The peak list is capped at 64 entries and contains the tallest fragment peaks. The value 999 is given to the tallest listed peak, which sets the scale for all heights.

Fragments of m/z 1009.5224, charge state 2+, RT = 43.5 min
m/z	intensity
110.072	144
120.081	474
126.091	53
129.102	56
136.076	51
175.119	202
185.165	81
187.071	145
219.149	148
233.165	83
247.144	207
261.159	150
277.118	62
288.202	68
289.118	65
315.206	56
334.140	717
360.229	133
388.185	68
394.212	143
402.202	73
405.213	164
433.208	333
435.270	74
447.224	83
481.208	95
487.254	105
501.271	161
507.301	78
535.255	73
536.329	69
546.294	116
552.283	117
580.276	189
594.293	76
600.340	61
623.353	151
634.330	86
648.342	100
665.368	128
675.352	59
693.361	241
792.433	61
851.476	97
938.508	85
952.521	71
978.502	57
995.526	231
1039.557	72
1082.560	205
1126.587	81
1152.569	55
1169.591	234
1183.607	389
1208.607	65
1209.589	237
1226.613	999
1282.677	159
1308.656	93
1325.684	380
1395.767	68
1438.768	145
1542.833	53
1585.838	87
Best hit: GEFVFLVGSSGSGK[Carbamyl]STFLR (confidence 0.90)
Formula: C91H140N24O28
Calculated monoisotopic mass: 2017.0269 Da
Precursor error: +1.7 ppm
Share of listed intensity explained: 73%
Cleavages seen: 15 of 18
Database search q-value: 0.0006
Source protein: Cell division ATP-binding protein FtsE (ftsE, Q9L1S6)
Protein positions: 29-47
Measured neutral mass: 2017.030 Da
Order not fixed by the main ion series: G1-E2, G13-K14, S15-T16
Assigned peaks: 1226.61 (y12), 334.14 (b3), 120.08 (imm(F)), 1325.68 (y13), 433.21 (b4), 693.36 (b6), 1209.59 (y12-NH3), 1169.59 (y11), 995.53 (y9), 247.14 (FV internal), 1082.56 (y10), 175.12 (y1), 580.28 (b5), 405.21 (a4), 623.35 (y5), 261.16 (FL internal), 219.15 (FV-CO internal), 1438.77 (y14), 187.07 (b2), 394.21 (FVF internal), 360.23 (VFL internal), 665.37 (a6), 552.28 (a5), 851.48 (y7), 1308.66 (y13-NH3), 1585.84 (y15), 938.51 (y8), 233.17 (FL-CO internal), 507.30 (FVFL internal), 435.27 (y3), 288.20 (y2), 1208.61 (y12-H2O), 277.12 (EF internal), 792.43 (b7), 675.35 (b6-H2O), 978.50 (y9-NH3), 1152.57 (y11-NH3)

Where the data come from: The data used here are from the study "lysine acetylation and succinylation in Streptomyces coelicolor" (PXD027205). Sample organism: Streptomyces coelicolor. Mycelium from TSB with 50 mM glucose was lysed in urea buffer with deacetylase inhibitors, TCA-precipitated and trypsin-digested. Acetyl- or succinyl-lysine peptides were enriched with antibody beads and run by nanoLC-MS/MS, data-dependent top 20, on a Q Exactive Orbitrap. Sample details: strain: M145; material: mycelium cells; medium: TSB with 50 mM glucose; time: log phase, 2 days. Enzyme used for proteolysis: trypsin. Spectra were recorded on Q Exactive HF-X using HCD fragmentation.